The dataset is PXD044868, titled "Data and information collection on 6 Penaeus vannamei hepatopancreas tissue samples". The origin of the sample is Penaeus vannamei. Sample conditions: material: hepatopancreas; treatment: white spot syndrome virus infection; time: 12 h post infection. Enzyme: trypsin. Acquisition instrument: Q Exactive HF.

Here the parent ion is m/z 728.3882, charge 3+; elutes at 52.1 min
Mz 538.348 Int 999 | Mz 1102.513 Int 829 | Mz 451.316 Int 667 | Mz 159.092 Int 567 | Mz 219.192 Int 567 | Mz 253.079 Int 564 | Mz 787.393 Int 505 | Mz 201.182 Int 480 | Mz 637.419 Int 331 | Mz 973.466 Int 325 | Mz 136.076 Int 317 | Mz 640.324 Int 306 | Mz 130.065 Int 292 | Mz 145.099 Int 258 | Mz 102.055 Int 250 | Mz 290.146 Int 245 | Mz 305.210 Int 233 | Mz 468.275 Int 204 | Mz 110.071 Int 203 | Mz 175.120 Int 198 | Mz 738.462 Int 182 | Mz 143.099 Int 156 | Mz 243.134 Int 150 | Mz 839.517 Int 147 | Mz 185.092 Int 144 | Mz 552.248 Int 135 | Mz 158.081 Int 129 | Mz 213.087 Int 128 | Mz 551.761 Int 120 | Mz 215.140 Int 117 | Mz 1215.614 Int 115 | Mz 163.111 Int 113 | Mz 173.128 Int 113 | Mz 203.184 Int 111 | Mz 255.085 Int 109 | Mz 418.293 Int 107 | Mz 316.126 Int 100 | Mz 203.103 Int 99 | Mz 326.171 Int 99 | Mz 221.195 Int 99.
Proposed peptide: (+304.21)-YGDFWEIETTVSK(+304.21), probability 99%
Modified residues: an iTRAQ 8-plex tag on the N-terminus and an iTRAQ 8-plex tag on K13
Precursor mass error: +0.9 ppm
Cleavages seen: 11 of 12
Measured neutral mass: 2182.143 Da
Order not fixed by the main ion series: G2-D3
Assignments: 451.316 [y1], 538.348 [y2], 637.419 [y3], 738.462 [y4], 839.517 [y5], 468.275 [b1], 640.324 [b3], 787.393 [b4], 973.466 [b5], 1102.513 [b6], 1215.614 [b7], 185.092 [internal-TT-H2O], 203.103 [internal-TT], 215.140 [internal-EI-CO], 243.134 [internal-EI], 316.126 [internal-WE], 102.055 [imm. E], 136.076 [imm. Y], 159.092 [imm. W], 305.210 [tag ion]